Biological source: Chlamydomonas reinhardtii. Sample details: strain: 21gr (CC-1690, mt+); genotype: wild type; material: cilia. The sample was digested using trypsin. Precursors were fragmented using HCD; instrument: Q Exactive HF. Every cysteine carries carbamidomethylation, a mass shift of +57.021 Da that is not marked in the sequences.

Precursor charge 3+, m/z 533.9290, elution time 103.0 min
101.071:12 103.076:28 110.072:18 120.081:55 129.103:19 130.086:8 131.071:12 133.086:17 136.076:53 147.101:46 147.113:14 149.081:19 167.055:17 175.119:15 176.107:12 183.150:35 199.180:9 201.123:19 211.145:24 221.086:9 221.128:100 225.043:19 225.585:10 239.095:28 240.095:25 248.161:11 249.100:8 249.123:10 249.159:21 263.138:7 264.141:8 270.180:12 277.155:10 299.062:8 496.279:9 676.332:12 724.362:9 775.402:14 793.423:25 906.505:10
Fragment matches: {"a2": 221.128, "immonium F": 120.081, "immonium Y": 136.076, "y1-H2O": 129.103, "immonium H": 110.072, "y1": 147.113, "y11++": 676.332, "y2": 248.161, "b2": 249.123, "y4": 496.279, "y1-NH3": 130.086}
Potential peptides:
  TFPIEHYTDTFTK: moderate, 80%
Observed mass: 1598.765 Da